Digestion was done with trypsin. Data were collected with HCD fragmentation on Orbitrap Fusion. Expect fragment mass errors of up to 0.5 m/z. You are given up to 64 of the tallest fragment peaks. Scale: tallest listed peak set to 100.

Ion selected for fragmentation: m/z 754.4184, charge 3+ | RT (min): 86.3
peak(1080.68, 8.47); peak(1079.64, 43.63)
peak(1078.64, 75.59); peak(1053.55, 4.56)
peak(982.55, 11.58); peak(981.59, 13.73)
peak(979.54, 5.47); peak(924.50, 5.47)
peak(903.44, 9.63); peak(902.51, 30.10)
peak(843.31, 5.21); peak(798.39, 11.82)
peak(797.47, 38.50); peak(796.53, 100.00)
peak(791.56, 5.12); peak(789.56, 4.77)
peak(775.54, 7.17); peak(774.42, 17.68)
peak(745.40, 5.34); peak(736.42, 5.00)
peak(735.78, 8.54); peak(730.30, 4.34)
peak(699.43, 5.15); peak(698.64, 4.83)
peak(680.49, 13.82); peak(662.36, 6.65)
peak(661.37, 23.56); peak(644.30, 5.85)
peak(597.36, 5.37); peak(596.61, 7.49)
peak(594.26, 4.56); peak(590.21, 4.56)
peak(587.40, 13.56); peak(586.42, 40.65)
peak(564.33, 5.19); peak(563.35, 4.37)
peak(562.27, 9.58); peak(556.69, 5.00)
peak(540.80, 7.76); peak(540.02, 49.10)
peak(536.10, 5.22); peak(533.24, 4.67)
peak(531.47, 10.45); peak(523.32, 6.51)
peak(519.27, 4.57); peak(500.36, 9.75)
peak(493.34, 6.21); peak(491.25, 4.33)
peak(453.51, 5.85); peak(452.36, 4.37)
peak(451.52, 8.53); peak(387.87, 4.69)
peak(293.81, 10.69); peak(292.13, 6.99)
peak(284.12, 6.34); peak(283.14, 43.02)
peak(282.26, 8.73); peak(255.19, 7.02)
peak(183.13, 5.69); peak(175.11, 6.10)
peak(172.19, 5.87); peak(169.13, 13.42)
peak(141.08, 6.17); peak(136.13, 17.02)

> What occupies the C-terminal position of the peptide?
Arginine, written R.

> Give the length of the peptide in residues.
Length: 22 residues.

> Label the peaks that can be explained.
136.13 Imm-Y; 175.11 y1; 293.81 y6++; 500.36 b9++; 540.02 y11++; 562.27 b5; 563.35 b5 iso1; 586.42 y6; 587.40 y6 iso1; 596.61 y12++; 644.30 b6-NH3; 661.37 b6; 662.36 b6 iso1; 680.49 y14++; 699.43 y7; 774.42 b7; 775.54 b7 iso1; 796.53 y8; 797.47 y8 iso1; 902.51 b8; 903.44 b8 iso1; 924.50 y9; 981.59 y10; 1053.55 b10-NH3; 1078.64 y11; 1079.64 y11 iso1

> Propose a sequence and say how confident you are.
AAYQQVIQPALPGQPLPGASVR 0.99

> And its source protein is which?
E3 ubiquitin ligase TRAF3IP2 (TRAF3IP2, O43734), residues 293 to 314.

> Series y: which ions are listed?
y1, y6, y7, y8, y9, y10, y11, y12 and y14.